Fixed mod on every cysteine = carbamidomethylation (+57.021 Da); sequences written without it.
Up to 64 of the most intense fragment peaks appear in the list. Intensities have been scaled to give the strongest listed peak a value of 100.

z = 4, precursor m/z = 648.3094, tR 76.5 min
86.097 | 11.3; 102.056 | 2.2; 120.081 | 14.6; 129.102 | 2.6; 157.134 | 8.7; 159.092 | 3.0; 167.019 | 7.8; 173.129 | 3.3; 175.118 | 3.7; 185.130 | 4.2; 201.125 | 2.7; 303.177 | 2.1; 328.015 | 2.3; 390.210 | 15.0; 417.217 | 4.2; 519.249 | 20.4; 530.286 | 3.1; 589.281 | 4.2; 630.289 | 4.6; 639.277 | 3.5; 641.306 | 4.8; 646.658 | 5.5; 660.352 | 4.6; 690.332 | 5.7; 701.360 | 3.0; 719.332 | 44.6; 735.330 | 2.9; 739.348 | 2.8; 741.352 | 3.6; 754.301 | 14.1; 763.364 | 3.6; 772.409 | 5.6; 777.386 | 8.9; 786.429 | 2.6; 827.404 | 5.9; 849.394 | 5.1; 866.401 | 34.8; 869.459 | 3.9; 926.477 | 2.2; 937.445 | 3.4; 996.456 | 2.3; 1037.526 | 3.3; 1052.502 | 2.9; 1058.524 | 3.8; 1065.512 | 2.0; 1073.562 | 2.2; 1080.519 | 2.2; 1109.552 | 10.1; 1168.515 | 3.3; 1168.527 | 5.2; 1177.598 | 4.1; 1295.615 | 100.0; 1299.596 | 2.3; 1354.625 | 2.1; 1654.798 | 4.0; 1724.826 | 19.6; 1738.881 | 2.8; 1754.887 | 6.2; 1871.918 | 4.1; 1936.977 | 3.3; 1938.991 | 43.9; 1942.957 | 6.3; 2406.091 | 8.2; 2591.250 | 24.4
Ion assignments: 175.118 = y1 | 303.177 = y3 | 390.210 = y4 | 519.249 = y5 | 719.332 = y7 | 866.401 = y8 | 937.445 = y9 | 1065.512 = y10 | 741.352 = y13^2 | 2406.091 = y20 | 185.130 = b2 | 849.394 = b7 | 996.456 = b8 | 1109.552 = b9 | 763.364 = b12^2 | 827.404 = b13^2 | 1724.826 = b14 | 1871.918 = b15 | 1942.957 = b16 | 630.289 = y6-18 | 157.134 = a2 | 1295.615 = precursor^2 | 739.348 = internal-PHEDFI | 86.097 = L/I immonium | 102.056 = E immonium | 120.081 = F immonium | 159.092 = W immonium
Putative peptide: ALWPHEDFIKQCQAFAEESGAR - 99%
Modifications: only the fixed ones
Formula: C115H168N32O35S
Monoisotopic mass: 2589.2071 Da
Bonds covered: 13 of 21
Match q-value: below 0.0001
Precursor neutral mass: 2589.208 Da
Residues whose order the peaks leave open: A1-L2, W3-D7, K10-C12, G20-A21
Another precursor seems to contribute: SITVNSVAPGFIDTDM[+15.9949]TR (3+), giving 201.125 = b2 | 639.277 = y5 | 754.301 = y6 | 1073.562 = b11 | 1168.527 = y10

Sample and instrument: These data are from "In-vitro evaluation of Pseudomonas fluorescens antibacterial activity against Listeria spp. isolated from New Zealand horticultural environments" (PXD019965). The sample analysed here came from Pseudomonas fluorescens. Sample conditions: material: cells; medium: BHI broth; time: 24 h growth; extract: whole-cell lysate, tryptic digest. Proteolytic enzyme: trypsin. MS used: TripleTOF 6600.